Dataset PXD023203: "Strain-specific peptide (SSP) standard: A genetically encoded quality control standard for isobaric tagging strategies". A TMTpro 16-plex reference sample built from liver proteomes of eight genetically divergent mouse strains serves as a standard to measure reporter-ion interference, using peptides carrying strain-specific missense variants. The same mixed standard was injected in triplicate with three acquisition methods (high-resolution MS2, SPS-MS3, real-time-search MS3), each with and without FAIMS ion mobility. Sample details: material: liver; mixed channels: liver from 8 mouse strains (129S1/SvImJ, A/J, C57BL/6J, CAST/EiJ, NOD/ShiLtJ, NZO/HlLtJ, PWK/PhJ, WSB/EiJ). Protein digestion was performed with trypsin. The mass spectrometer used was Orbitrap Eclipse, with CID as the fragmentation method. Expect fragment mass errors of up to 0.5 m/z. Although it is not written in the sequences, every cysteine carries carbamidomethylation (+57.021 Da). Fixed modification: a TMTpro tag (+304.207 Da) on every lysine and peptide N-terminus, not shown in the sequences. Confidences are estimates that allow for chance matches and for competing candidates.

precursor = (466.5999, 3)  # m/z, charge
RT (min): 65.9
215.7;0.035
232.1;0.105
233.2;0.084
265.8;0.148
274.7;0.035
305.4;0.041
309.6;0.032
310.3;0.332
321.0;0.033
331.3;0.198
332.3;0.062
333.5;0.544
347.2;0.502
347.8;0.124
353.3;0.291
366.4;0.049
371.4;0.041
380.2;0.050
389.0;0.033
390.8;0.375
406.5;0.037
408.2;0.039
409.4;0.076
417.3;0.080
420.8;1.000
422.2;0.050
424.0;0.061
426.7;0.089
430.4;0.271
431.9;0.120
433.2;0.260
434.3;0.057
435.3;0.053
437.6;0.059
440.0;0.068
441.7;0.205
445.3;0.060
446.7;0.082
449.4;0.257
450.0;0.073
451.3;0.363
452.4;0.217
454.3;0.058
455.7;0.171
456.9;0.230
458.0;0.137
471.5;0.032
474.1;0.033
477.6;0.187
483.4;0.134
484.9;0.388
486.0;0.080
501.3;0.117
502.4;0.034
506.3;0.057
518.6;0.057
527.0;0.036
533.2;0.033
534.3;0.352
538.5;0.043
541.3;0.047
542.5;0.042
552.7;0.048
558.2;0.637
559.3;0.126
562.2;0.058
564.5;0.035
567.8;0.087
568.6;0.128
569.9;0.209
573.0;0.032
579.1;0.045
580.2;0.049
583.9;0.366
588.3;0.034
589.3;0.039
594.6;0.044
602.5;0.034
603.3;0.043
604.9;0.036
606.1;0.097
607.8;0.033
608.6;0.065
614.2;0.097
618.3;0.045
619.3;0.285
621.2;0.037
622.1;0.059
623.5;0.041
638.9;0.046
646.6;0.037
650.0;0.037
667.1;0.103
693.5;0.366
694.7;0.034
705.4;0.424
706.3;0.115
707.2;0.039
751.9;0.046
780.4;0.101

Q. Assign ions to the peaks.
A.
* 232.1 = y2 +GR
* 331.3 = y3 +V
* 430.4 = y4 +V
* 501.3 = y5 +A
* 558.2 = y6 +G
* 705.4 = y7 +F
* 353.3 = y7²⁺
* 483.4 = y9²⁺ +PY
* 433.2 = b1 +Q
* 693.5 = b3 +PY
* 449.4 = b5²⁺ +FG
* 484.9 = b6²⁺ +A
* 534.3 = b7²⁺ +V
* 583.9 = b8²⁺ +V
* 434.3 = b1 isotope
* 559.3 = y6 isotope
* 706.3 = y7 isotope

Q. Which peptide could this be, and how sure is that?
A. QPYFGAVVGR 99%

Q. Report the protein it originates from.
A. Galactose mutarotase (Galm, Q8K157), residues 69 to 78.

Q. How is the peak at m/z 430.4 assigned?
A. Ion: y4. m/z: 430.4. Corresponds to the last 4 residues (VVGR), charge 1+.